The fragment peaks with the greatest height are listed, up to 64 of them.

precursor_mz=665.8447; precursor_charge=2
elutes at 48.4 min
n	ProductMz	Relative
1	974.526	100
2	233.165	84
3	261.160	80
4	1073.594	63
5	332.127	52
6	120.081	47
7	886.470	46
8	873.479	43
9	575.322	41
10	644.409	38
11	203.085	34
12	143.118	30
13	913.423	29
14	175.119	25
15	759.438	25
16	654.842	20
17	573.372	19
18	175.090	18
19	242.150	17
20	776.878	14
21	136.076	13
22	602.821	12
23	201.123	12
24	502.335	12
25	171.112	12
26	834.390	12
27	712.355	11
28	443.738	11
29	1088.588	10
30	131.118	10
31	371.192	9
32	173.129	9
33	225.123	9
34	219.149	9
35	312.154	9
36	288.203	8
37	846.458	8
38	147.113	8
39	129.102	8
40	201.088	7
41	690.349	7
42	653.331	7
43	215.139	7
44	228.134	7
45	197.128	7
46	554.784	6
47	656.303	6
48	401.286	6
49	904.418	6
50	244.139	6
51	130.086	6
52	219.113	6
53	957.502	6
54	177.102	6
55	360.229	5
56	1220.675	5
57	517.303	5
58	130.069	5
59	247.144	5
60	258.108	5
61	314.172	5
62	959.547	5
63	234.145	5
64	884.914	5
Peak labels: 147.113 y1 +K, 234.145 y2 +S, 575.322 y5 +PML, 690.349 y6 +D, 886.470 y8 +PV, 443.738 y8^2+, 203.085 b2 +MA, 332.127 b3 +E, 129.102 y1-H2O, 130.086 y1-NH3, 175.090 a2
Candidate: MAELPVDPMLSK
Match probability: 99%
PTMs: none
Elemental formula: C58H99N13O18S2
Calculated mass: 1329.6672 Da
Precursor error: +5.7 ppm
Intensity explained: 20%
Source protein: Pre-mRNA-splicing factor ATP-dependent RNA helicase DHX16 (DHX16, O60231)
Location: 815-826
Species: Homo sapiens

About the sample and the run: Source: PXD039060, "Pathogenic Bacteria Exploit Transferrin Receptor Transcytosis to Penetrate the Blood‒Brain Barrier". Organism of origin: Homo sapiens. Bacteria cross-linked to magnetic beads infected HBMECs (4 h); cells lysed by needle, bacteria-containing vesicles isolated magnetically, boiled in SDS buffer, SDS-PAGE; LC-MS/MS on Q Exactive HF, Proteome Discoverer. The sample: strain: HBMEC (human brain microvascular endothelial cells). Digestion was done with trypsin. The spectra come from Q Exactive HF, and fragmentation was by HCD.